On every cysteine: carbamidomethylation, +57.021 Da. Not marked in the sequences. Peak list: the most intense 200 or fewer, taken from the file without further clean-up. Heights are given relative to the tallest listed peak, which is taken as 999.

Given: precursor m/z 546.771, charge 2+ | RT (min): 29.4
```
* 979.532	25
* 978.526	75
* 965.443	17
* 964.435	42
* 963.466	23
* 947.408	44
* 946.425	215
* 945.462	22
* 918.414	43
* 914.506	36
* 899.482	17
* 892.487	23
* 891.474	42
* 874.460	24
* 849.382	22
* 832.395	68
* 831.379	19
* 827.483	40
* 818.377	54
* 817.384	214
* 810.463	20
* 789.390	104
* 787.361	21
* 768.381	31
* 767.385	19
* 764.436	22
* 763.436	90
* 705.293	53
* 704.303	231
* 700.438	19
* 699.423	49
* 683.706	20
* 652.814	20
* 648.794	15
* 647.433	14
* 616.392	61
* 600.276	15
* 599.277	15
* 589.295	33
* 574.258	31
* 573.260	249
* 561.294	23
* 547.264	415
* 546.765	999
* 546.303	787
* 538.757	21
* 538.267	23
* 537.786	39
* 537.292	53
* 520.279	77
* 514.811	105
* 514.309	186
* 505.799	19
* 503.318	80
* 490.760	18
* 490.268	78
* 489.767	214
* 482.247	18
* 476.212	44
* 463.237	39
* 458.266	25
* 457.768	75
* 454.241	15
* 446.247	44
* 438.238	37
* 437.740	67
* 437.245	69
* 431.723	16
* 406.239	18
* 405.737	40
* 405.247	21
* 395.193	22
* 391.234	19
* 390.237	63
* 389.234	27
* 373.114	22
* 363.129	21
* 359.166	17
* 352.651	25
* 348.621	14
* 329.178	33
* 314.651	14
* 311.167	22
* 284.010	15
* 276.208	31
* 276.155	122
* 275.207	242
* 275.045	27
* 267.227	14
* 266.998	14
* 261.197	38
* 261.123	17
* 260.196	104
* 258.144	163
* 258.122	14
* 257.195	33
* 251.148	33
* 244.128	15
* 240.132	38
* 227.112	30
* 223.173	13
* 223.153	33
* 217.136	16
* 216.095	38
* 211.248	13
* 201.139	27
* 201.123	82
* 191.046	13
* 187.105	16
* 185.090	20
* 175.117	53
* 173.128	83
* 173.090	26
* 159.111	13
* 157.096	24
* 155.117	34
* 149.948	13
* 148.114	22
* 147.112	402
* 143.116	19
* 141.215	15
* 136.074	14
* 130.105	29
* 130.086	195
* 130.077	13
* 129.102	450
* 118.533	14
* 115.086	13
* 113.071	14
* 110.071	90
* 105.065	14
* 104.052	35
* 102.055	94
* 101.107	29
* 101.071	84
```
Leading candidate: SRDVDMLEK
Match probability: 0.95
Modified residues: none
Elemental formula: C44H77N13O17S
Explained intensity: 45%
Cleavages seen: 5 of 8
Protein's organism: Marchantia polymorpha
Neutral mass: 1091.527 Da
Order not shown by the fragments: S1-D3, V4-D5
Matched peaks: 101.107 (Imm-K); 102.055 (Imm-E); 104.052 (Imm-M); 129.102 (y1-H2O); 130.086 (y1-NH3); 130.105 (y1-H2O+i); 147.112 (y1); 148.114 (y1+i); 227.112 (b2-NH3); 258.144 (y2-H2O); 276.155 (y2); 352.651 (b6²⁺); 359.166 (b3); 389.234 (y3); 520.279 (y4); 546.765 (parent²⁺); 547.264 (parent²⁺+i); 573.260 (b5); 574.258 (b5+i); 704.303 (b6); 789.390 (a7); 817.384 (b7); 946.425 (b8)
Likely interfering peptide: LSQM[Oxidation]ILDKK/2 at m/z 546.31, with 201.123 (b2); 275.207 (y2); 329.178 (b3); 476.212 (b4); 503.318 (y4); 589.295 (b5); 763.436 (y6); 978.526 (y8)

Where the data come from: Sample: Marchantia polymorpha. Proteins were subjected to digestion with trypsin. The mass spectrometer used was Q Exactive Plus, with HCD as the fragmentation method.